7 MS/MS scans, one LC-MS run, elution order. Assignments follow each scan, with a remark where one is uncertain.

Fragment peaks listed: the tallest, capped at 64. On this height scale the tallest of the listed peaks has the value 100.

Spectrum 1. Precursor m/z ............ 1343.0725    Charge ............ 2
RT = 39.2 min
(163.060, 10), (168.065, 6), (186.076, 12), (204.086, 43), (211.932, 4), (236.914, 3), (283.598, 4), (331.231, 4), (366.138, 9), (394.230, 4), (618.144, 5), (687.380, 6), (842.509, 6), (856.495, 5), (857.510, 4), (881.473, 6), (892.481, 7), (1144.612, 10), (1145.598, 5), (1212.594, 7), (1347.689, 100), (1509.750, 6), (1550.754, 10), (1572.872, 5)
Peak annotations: nothing assigned
Candidates, best first: unassigned

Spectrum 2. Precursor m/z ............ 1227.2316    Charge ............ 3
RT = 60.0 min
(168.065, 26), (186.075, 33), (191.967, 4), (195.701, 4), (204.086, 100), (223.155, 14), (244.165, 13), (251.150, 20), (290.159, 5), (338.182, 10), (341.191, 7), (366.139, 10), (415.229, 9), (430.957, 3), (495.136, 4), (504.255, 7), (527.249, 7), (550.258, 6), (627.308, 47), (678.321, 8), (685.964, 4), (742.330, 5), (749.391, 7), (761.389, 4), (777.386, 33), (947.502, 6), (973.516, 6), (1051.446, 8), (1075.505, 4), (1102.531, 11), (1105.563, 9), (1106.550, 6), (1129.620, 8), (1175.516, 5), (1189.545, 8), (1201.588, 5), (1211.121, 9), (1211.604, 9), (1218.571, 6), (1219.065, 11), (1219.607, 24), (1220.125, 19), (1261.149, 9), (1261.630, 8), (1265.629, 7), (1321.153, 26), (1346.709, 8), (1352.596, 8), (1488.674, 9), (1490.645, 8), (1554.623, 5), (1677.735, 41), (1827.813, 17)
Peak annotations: 341.191 [y_3], 504.255 [y_4], 761.389 [y_7], 947.502 [y_9], 1105.563 [y_11], 1346.709 [y_13], 1075.505 [b_11-NH3], 168.065 [HexNAc-2H2O], 186.075 [HexNAc-H2O], 204.086 [HexNAc], 366.139 [HexHexNAc], 1219.607 [Y0^2+], 1321.153 [Y1^2+]
Candidates, best first:
* VSTVYANNGSVLQGTSVASVYHGK with an N-glycan of about 1241 Da, composition not settled - highly likely

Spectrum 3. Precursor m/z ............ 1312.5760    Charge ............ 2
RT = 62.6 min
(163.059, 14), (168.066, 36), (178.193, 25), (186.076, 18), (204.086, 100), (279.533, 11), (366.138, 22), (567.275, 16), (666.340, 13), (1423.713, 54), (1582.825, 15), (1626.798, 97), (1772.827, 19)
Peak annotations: nothing assigned
Candidates, best first: unknown

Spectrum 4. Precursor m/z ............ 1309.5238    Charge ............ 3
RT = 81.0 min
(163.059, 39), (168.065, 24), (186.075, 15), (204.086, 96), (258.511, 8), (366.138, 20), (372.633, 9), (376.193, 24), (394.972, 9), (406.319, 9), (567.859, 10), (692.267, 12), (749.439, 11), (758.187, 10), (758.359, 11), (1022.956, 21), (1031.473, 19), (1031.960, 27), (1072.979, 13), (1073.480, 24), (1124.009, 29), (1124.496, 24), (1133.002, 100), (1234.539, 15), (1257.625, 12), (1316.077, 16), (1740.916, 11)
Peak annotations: nothing assigned
Candidates, best first: no confident match

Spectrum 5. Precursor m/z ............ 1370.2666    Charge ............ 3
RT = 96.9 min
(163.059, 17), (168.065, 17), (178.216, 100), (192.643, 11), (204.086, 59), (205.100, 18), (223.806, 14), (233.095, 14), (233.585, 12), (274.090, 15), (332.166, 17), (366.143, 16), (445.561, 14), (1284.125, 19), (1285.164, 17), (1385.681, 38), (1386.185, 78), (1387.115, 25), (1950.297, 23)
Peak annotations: nothing assigned
Candidates, best first: no reliable match

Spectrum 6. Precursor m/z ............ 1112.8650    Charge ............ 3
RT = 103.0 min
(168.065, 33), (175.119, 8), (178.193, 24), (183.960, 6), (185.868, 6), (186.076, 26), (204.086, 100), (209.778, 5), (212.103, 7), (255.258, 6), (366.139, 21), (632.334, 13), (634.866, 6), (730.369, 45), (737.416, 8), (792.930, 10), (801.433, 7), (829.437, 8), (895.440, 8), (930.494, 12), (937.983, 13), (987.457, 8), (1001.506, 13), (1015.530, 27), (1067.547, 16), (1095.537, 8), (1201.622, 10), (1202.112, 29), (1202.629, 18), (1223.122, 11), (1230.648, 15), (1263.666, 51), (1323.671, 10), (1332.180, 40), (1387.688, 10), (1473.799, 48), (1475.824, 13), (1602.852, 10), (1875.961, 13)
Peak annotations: 175.119 [y_1], 730.369 [y_6], 829.437 [y_7], 930.494 [y_8], 1067.547 [y_9], 1263.666 [y_11], 632.334 [y_11^2+], 1473.799 [y_13], 801.433 [y_14^2+], 937.983 [y_16^2+], 987.457 [b_8], 792.930 [y_14-NH3^2+], 168.065 [HexNAc-2H2O], 186.076 [HexNAc-H2O], 204.086 [HexNAc], 366.139 [HexHexNAc], 1230.648 [Y0^2+], 1332.180 [Y1^2+], 212.103 [int(NP)]
Candidates, best first:
* FNPNISWQPIPVHTVPITEDR carrying about 876 Da of N-glycan of unsettled composition - highly likely

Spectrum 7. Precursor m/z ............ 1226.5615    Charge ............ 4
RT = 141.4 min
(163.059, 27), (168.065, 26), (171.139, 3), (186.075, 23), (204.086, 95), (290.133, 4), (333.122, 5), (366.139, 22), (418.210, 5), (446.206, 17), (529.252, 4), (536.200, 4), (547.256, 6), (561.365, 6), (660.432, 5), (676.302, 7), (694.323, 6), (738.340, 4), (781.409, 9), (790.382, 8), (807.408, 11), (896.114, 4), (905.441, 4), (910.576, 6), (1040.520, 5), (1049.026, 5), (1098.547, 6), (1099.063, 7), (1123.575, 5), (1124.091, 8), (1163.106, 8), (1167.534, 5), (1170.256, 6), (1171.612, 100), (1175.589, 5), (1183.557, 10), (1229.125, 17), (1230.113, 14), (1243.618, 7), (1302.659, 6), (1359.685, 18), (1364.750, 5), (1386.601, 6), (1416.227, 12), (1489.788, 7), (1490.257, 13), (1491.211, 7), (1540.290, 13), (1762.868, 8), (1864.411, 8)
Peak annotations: 561.365 [y_5], 660.432 [y_6], 910.576 [y_8], 1364.750 [y_11], 1171.612 [y_19^2+], 781.409 [y_19^3+], 1229.125 [y_20^2+], 1302.659 [y_21^2+], 1359.685 [y_22^2+], 1416.227 [y_23^2+], 1540.290 [y_25^2+], 333.122 [b_3], 446.206 [b_4], 547.256 [b_5], 694.323 [b_6], 807.408 [b_7], 1183.557 [b_10], 1163.106 [y_19-NH3^2+], 529.252 [b_5-H2O], 790.382 [b_7-NH3], 418.210 [a_4], 168.065 [HexNAc-2H2O], 186.075 [HexNAc-H2O], 204.086 [HexNAc], 366.139 [HexHexNAc], 1175.589 [Y0^3+], 1762.868 [Y0^2+], 1864.411 [Y1^2+]
Candidates, best first:
* MSN(+1378.48)ITFLNFDPPIEEFHQYYQHIVTTLVK - highly likely
Mods: an N-glycan of composition HexNAc2Hex6 on N3
Source protein: Prenylcysteine oxidase 1 (PCYOX1, Q9UHG3)
Location: 321-349
Taxon: Homo sapiens
Order not fixed by the main ion series: M1-N3, P11-Q18, Y19-Q21, H22-I23, T25-K29

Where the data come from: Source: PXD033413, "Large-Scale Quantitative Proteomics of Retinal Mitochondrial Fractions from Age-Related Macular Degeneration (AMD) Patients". Derived from Homo sapiens. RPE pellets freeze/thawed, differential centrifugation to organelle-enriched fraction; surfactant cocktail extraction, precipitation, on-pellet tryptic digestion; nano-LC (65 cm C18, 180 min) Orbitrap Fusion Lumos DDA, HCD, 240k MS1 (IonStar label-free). The sample: material: retinal pigment epithelium, organelle-enriched fraction; clinical group: early AMD (Minnesota Grading System stage 2). The digestion used trypsin. The measurements were made on Orbitrap Fusion Lumos.